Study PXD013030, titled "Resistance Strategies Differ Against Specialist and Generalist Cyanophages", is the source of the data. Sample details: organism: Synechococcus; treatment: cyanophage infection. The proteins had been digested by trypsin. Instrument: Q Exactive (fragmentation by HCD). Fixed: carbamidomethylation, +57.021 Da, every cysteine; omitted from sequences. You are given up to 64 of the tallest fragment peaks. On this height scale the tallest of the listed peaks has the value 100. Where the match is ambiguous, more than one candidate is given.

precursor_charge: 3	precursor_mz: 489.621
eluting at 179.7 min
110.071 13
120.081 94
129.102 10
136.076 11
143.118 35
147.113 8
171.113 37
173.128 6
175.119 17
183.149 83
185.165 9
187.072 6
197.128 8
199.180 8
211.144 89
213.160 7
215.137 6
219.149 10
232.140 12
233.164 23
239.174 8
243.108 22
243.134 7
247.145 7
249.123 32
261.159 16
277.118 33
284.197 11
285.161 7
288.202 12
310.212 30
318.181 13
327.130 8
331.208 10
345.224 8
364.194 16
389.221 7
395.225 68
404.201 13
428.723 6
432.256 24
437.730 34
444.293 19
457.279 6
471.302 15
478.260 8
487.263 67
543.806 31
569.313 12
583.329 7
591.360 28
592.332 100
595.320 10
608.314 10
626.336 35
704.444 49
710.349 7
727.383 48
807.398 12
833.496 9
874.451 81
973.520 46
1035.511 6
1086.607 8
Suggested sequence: LGLPLVFTGHSLGR
Probability correct: 99%
PTMs: none; Calculated mass: 1465.8405 Da; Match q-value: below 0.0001; Measured neutral mass: 1465.841 Da; Residues whose order the peaks leave open: L1-G2
Matched peaks:
175.119,y1
232.140,y2
345.224,y3
432.256,y4
569.313,y5
285.161,y5²⁺
626.336,y6
727.383,y7
364.194,y7²⁺
874.451,y8
437.730,y8²⁺
973.520,y9
487.263,y9²⁺
1086.607,y10
543.806,y10²⁺
592.332,y11²⁺
395.225,y11³⁺
171.113,b2
284.197,b3
428.723,y8-H2O²⁺
478.260,y9-H2O²⁺
583.329,y11-H2O²⁺
143.118,a2
183.149,int LP-CO
185.165,int LV-CO
211.144,int LP
213.160,int LV
219.149,int VF-CO
247.145,int VF
249.123,int FT
310.212,int PLV
457.279,int PLVF
110.071,H immonium
120.081,F immonium